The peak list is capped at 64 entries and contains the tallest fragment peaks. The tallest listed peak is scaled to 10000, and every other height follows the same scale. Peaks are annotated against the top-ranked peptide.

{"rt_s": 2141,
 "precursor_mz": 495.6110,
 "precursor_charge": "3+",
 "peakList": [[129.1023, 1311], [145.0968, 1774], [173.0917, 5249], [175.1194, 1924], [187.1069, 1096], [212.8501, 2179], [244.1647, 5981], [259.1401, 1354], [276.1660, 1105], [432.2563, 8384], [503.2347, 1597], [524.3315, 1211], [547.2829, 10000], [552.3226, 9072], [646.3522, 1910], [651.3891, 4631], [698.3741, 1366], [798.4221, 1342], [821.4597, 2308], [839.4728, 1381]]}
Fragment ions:
m/z 175.1194: y(1)
m/z 187.1069: int(VS)
m/z 259.1401: y(2)-NH3
m/z 276.1660: y(2)
m/z 432.2563: y(4)
m/z 524.3315: a(6)
m/z 547.2829: y(5)
m/z 552.3226: b(6)
m/z 646.3522: y(6)
m/z 651.3891: b(7)
m/z 821.4597: b(9)-H2O
m/z 839.4728: b(9)
ID: AGRPVAVSTVDGVTR (confidence 0.99)
Elemental formula: C62H109N21O21
Monoisotopic mass: 1483.8107 Da
Explained intensity: 68%
Cleavages seen: 7 of 14
Residues the ladder does not order: A1-A6, S8-T9, G12-V13

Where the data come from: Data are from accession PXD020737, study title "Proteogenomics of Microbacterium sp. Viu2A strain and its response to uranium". The analysed material came from Microbacterium sp. The proteins had been digested by trypsin. The data come from Q Exactive HF.